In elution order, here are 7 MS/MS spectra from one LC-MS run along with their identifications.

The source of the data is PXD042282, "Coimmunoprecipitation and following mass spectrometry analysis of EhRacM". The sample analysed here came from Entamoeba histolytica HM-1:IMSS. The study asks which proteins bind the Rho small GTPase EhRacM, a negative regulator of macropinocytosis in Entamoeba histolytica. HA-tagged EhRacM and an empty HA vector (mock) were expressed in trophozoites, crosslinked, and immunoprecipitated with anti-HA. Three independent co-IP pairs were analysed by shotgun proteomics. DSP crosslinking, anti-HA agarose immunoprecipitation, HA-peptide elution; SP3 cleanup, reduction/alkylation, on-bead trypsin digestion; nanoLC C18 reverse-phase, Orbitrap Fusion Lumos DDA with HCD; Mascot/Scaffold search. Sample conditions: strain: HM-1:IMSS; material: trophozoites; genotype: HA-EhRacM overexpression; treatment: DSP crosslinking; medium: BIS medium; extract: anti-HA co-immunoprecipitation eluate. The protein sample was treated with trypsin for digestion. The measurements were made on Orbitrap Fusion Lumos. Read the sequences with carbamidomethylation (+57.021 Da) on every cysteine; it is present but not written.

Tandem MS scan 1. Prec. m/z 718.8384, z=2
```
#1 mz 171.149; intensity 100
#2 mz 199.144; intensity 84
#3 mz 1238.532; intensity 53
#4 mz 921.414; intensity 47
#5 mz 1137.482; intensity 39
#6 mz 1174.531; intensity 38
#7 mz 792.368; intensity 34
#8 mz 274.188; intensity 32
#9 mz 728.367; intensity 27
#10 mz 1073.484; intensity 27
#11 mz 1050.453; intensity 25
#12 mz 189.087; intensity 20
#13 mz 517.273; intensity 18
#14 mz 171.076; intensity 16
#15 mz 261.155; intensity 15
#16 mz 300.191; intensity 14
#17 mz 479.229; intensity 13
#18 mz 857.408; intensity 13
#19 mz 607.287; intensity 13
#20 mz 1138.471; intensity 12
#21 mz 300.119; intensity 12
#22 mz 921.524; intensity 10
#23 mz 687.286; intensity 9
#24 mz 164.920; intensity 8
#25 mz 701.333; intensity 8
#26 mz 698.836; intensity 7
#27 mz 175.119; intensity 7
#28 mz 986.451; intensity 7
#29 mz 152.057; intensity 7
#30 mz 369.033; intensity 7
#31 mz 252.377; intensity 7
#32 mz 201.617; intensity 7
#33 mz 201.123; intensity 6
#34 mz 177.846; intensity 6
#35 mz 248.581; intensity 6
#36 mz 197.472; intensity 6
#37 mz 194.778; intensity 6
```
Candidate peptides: {"VVTSEEGQQM[+15.9949]ANK": "99%"}
Error: +0.7 ppm | Bonds covered: 8 of 12
What each peak is: int TS-18 171.076, a2 171.149, int TS 189.087, b2 199.144, int VT 201.123, y2 261.155, b3 300.191, y4 479.229, y5 607.287, y7-64 728.367, y7 792.368, y8-64 857.408, y8 921.414, y9-64 986.451, y9 1050.453, y10-64 1073.484, y10 1137.482, y11-64 1174.531, y11 1238.532

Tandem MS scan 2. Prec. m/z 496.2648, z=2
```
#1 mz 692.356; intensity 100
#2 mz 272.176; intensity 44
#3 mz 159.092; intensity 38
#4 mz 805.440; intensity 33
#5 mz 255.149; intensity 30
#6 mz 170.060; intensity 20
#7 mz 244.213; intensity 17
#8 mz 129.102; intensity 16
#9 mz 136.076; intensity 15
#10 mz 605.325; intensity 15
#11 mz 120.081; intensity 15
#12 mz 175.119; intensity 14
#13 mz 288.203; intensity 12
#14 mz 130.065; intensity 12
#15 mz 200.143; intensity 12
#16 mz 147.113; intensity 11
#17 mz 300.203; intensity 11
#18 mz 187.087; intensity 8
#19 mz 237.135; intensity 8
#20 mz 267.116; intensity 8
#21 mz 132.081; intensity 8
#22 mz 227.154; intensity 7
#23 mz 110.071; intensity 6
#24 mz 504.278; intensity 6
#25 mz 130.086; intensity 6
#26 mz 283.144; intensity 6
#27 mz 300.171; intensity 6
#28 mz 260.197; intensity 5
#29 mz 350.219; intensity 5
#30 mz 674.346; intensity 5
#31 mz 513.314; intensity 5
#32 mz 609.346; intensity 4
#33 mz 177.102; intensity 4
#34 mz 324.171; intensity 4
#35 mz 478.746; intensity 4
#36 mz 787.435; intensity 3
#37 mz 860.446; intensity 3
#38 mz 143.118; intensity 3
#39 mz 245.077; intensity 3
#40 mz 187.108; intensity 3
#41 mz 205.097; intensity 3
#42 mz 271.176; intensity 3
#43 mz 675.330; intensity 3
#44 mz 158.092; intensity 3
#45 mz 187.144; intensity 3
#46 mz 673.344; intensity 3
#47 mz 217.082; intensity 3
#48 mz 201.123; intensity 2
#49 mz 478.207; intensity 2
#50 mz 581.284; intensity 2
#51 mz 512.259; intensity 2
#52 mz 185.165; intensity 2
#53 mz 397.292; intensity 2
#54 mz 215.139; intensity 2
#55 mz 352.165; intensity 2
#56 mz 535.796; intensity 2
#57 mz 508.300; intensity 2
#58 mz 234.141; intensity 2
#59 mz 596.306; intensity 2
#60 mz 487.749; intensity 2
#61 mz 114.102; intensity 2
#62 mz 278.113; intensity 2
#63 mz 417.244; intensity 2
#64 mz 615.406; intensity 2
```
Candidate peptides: {"WLSTSELR": "99%"}
Error: +1.6 ppm | Bonds covered: 7 of 7
What each peak is: y1-17 158.092, W immonium 159.092, y1 175.119, int LS 201.123, int SE 217.082, y2-17 271.176, a2 272.176, y2 288.203, b2 300.171, y3 417.244, prec-17(2+) 487.749, y4 504.278, y5 605.325, y6-18 674.346, y6-17 675.330, y6 692.356, y7-18 787.435, y7 805.440

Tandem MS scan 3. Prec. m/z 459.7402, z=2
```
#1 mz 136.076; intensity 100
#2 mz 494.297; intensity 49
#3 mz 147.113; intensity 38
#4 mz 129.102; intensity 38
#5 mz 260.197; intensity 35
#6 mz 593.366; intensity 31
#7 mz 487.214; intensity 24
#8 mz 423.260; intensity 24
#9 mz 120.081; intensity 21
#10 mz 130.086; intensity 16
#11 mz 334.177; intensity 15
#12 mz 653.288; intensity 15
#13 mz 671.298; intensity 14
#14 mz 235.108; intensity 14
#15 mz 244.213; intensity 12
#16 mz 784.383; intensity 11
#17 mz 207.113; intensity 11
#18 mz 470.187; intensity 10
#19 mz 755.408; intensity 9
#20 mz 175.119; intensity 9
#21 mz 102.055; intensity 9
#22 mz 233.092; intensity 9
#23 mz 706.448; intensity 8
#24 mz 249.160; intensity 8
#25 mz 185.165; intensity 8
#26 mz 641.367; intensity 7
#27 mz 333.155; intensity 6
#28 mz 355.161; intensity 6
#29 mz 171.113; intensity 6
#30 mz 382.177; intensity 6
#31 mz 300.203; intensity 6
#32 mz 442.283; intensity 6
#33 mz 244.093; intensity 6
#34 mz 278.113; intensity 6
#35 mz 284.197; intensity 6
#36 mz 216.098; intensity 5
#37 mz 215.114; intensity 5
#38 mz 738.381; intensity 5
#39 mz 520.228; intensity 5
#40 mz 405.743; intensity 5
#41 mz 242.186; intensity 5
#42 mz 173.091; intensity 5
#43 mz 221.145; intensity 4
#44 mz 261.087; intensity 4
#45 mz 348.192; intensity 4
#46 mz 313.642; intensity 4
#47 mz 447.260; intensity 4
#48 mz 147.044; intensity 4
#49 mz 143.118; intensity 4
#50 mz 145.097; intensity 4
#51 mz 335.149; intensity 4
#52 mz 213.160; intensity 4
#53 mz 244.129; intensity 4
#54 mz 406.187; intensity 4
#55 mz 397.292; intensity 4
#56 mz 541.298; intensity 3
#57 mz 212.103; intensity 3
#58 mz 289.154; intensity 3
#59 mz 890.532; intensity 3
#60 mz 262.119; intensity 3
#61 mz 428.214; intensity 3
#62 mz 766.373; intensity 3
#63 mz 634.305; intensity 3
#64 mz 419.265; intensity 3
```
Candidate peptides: {"YNFAYIK": "99%"}
Error: +1.2 ppm | Bonds covered: 6 of 6
What each peak is: F immonium 120.081, y1-18 129.102, y1-17 130.086, Y immonium 136.076, y1 147.113, int AY-28 207.113, int AY 235.108, y2-18 242.186, y2 260.197, b2-17 261.087, int NF 262.119, b2 278.113, int NFA 333.155, int AYI 348.192, int FAY 382.177, y3 423.260, y4 494.297, y5 641.367, y6-17 738.381, y6 755.408

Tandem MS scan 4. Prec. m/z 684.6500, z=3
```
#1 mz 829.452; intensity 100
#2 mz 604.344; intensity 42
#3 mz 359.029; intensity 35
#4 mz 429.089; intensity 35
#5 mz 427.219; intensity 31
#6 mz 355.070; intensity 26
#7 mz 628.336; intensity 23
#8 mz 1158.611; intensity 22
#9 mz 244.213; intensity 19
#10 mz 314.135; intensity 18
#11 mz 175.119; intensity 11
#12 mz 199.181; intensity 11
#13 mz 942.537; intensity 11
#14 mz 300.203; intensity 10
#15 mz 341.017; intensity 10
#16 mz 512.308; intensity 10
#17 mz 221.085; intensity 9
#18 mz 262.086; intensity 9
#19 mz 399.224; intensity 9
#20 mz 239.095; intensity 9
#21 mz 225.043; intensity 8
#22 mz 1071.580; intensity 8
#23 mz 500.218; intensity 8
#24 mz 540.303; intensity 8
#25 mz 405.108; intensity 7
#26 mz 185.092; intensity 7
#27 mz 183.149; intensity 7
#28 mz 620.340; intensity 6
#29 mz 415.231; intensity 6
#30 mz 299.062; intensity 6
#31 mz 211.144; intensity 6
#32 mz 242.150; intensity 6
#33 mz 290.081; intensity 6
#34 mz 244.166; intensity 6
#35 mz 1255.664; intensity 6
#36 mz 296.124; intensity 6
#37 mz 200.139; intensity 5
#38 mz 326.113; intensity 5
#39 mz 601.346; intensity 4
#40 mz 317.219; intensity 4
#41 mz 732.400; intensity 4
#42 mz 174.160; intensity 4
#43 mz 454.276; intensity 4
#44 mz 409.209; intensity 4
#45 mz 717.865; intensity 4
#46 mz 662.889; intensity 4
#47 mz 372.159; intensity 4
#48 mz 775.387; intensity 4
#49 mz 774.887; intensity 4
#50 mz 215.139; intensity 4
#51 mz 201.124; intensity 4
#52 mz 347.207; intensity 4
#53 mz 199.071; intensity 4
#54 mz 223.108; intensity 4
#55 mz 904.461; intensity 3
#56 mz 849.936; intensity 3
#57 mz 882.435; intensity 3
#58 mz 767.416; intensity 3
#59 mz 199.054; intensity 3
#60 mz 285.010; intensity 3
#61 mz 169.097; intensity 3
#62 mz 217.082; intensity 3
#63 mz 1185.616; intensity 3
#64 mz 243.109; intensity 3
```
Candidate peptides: {"CEDVNGKDCLM[+15.9949]IFHGLK": "90%"}
Error: +0.3 ppm | Bonds covered: 7 of 16
What each peak is: a2 262.086, b2 290.081, y3 317.219, b3 405.108, y4 454.276, y5 601.346, y12(2+) 717.865, y13(2+) 774.887, y13(2+) isotope 775.387, y10-64 1185.616
Likely also present: IPSELPTGLTQGR (2+), giving y1 175.119, b2 211.144, b4 427.219, b5 540.303, y7 732.400, y8 829.452, y9 942.537, y10 1071.580, y11 1158.611, y12 1255.664

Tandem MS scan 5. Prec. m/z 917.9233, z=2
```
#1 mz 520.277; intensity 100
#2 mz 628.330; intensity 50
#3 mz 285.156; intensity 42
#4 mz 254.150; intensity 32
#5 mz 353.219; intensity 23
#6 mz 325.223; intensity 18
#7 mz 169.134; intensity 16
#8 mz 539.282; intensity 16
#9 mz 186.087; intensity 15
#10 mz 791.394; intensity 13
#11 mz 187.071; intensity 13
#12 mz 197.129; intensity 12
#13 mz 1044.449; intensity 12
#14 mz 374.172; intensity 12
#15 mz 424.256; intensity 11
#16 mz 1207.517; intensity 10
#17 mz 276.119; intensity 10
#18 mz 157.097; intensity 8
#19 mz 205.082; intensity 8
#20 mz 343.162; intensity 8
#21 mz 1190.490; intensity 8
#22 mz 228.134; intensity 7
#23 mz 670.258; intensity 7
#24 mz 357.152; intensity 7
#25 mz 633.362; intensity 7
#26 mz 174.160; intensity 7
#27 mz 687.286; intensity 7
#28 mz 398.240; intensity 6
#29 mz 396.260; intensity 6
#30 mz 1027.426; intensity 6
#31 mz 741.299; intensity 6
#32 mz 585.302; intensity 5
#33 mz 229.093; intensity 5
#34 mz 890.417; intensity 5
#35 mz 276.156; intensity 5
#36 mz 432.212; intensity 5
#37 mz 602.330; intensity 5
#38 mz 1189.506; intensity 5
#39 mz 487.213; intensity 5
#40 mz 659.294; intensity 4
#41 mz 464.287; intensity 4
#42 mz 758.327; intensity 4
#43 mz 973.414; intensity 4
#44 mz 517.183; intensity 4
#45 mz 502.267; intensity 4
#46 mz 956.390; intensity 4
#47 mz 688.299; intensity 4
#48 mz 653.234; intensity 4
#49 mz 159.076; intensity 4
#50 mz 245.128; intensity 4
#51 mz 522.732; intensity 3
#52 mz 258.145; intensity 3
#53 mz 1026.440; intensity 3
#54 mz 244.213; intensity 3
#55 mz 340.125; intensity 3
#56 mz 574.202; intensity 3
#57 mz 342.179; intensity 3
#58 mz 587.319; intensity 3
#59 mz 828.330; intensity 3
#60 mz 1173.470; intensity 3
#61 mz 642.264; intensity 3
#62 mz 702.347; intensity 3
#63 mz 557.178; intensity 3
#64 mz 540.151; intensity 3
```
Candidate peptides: {"NNQCGIASGAAYPVGVADA": "99%"}
Error: +0.3 ppm | Bonds covered: 12 of 18
What each peak is: y2-18 187.071, y2 205.082, int GVA 228.134, b2 229.093, int PVG 254.150, y3 276.119, b3-17 340.125, int GVAD 343.162, int PVGV 353.219, b3 357.152, int PVGVA 424.256, y5 432.212, b4 517.183, int PVGVAD 539.282, b5-17 557.178, b5 574.202, y7 628.330, a6 659.294, b6-17 670.258, b6 687.286, b7-17 741.299, b7 758.327, y8 791.394, b8-17 828.330, b10-17 956.390, b10 973.414, b11-18 1026.440, b11-17 1027.426, b11 1044.449, b12-18 1189.506, b12-17 1190.490, b12 1207.517

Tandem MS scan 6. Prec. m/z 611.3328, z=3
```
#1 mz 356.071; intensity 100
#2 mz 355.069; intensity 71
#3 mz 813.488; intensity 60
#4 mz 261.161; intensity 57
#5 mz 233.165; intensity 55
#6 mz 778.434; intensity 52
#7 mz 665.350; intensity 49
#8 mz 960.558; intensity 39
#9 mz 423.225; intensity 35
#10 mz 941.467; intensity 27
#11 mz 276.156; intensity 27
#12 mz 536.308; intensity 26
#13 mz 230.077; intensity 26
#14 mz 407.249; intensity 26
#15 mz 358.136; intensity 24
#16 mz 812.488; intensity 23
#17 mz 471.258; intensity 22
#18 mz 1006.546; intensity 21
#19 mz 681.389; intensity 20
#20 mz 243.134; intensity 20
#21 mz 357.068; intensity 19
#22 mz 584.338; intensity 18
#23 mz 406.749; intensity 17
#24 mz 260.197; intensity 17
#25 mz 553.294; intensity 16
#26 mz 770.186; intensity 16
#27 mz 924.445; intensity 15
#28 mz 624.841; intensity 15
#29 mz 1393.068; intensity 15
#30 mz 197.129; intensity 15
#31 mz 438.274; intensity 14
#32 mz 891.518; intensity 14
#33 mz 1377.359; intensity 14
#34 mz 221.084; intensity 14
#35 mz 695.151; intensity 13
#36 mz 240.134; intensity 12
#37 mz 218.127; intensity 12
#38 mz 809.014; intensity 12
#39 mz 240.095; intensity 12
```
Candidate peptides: {"DNQLLNKDILELFEK": "99%"}
Error: +2.1 ppm | Bonds covered: 11 of 14
What each peak is: b2 230.077, y2 276.156, b3 358.136, y3 423.225, int LNKD 471.258, y4 536.308, y10(2+) 624.841, y5 665.350, y11(2+) 681.389, y6 778.434, y7 891.518, b8-17 924.445, b8 941.467, y8 1006.546

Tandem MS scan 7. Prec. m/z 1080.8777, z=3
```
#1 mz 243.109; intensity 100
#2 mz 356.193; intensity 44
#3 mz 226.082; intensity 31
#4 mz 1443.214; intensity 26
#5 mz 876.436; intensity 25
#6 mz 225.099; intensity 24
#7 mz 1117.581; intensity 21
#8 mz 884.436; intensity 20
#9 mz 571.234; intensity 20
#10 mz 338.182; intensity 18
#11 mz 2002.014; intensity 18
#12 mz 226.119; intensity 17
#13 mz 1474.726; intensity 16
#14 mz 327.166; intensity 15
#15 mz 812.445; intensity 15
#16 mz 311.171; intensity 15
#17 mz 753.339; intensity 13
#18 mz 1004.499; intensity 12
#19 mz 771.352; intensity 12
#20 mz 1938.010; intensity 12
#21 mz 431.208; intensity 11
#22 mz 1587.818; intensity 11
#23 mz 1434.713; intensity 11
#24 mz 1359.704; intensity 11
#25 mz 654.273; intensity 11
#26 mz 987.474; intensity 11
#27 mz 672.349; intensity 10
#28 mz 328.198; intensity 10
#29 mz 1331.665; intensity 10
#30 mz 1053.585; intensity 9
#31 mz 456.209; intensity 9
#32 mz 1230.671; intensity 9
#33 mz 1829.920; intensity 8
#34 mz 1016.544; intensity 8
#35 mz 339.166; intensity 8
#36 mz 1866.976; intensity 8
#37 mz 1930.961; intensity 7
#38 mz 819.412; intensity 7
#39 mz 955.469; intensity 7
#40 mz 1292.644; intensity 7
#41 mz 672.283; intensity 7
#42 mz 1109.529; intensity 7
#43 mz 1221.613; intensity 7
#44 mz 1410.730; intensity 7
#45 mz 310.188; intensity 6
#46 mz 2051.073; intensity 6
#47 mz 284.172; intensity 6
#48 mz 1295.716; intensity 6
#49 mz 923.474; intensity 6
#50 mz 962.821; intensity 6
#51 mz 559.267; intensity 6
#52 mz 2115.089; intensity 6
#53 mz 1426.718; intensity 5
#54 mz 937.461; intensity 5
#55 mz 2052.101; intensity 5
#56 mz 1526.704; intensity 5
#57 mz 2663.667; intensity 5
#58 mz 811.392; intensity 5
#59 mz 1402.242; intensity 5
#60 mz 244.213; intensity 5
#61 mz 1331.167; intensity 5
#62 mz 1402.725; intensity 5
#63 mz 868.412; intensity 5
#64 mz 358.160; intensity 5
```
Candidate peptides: {"QNIPQTEDTVIATNQLDELLQGFLQM[+15.9949]HK": "99%"}
Error: -0.6 ppm | Bonds covered: 19 of 27
What each peak is: b2-18 225.099, b2-17 226.082, int PQ 226.119, b2 243.109, y2 284.172, int PQT 327.166, a3 328.198, b3-18 338.182, b3-17 339.166, b3 356.193, int LDE 358.160, y3 431.208, int PQTE 456.209, y4 559.267, int PQTED 571.234, int PQTEDT 672.283, y5 672.349, b7 811.392, y7-64 812.445, y6 819.412, y7 876.436, y8-17 987.474, y8 1004.499, y9-64 1053.585, y9 1117.581, b11-18 1221.613, y10 1230.671, b12-18 1292.644, y11-64 1295.716, y11 1359.704, y12-64 1410.730, y25-17(2+) 1434.713, y25(2+) 1443.214, y12 1474.726, y13 1587.818, y15 1829.920, y16-64 1866.976, y16 1930.961, y17-64 1938.010, y17 2002.014, y18 2115.089